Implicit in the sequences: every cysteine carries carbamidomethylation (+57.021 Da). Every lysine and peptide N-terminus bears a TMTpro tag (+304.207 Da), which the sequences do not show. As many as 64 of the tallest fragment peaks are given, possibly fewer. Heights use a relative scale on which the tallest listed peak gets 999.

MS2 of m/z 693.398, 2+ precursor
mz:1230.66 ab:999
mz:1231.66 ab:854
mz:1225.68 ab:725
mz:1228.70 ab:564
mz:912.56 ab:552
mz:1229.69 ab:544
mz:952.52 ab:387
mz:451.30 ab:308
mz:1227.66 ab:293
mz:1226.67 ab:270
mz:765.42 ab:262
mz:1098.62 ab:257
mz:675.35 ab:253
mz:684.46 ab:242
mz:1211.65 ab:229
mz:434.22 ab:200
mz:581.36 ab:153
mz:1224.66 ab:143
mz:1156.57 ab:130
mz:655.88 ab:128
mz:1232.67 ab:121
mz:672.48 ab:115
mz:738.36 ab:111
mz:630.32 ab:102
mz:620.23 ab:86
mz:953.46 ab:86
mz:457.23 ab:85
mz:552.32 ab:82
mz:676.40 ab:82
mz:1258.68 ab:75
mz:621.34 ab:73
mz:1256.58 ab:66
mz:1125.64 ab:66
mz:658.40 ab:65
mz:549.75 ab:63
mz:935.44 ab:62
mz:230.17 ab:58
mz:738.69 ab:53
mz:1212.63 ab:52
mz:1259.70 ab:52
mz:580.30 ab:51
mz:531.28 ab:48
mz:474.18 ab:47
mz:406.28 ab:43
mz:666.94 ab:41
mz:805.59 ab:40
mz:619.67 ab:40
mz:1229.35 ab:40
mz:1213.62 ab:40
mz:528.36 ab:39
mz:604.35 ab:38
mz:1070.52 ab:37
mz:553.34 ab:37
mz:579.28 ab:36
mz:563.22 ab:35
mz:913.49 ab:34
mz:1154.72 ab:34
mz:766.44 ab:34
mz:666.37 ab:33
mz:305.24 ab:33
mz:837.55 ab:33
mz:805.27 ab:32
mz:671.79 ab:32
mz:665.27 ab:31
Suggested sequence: EFIAFWLR
Chance of being right: 0.99
Mods: only the fixed ones; Chemical formula: C63[13C]7H101N13[15N]2O14; Calculated mass: 1384.7828 Da; Matched intensity: 31%; Bond coverage: 6 of 7; Protein match: Ferredoxin reductase (KY5_2526c, A0A291Q7Y9); Organism: Streptomyces formicae
Peak annotations:
a1	406.28
b1	434.22
y3-NH3	457.23
y3	474.18
b2-H2O	563.22
b2	581.36
y4-NH3	604.35
a3	666.37
y5-NH3	675.35
parent-H2O++	684.46
b4	765.42
b4 13C	766.44
y6	805.59
b5	912.56
b5 13C	913.49
y7-NH3	935.44
y7	952.52
y7 13C	953.46
b6	1098.62
b7	1211.65
b7 13C	1212.63

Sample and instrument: This one is from Streptomyces formicae. Sample details: material: whole-cell biomass; medium: SFM agar; time: 5 days growth. The digest was prepared with trypsin. Instrument = Orbitrap Eclipse; fragmentation = CID. Expect fragment mass errors of up to 0.5 m/z.